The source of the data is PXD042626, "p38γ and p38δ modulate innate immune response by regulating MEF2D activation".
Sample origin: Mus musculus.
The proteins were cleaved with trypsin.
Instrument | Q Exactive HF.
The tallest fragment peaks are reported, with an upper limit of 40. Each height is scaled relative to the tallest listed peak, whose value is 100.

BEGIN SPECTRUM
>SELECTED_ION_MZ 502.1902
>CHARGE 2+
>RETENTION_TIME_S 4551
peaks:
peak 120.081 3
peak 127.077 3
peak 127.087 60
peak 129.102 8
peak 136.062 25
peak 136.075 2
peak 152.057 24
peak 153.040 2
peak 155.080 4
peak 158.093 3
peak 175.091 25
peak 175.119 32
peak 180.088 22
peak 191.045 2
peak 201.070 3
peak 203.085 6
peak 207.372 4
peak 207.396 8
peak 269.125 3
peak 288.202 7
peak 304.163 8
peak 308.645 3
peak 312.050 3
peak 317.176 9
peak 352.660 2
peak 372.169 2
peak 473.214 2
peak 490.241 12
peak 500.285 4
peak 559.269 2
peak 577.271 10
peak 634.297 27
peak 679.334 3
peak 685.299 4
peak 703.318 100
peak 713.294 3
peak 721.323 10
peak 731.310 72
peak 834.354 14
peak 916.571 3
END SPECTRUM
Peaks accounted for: 175.119: y1 +R; 304.163: y2 +E; 490.241: y3 +W; 577.271: y4 +S; 634.297: y5 +G; 203.085: b2 +AM; 158.093: y1-NH3; 473.214: y3-NH3; 559.269: y4-H2O; 308.645: y5-H2O++; 703.318: y6-H3PO4; 834.354: y7-H3PO4; 175.091: a2
Candidate: AMS[+79.9663]GSWER (prob. 99%)
Source protein: Reticulophagy regulator 3 (Retreg3, Q9CQV4)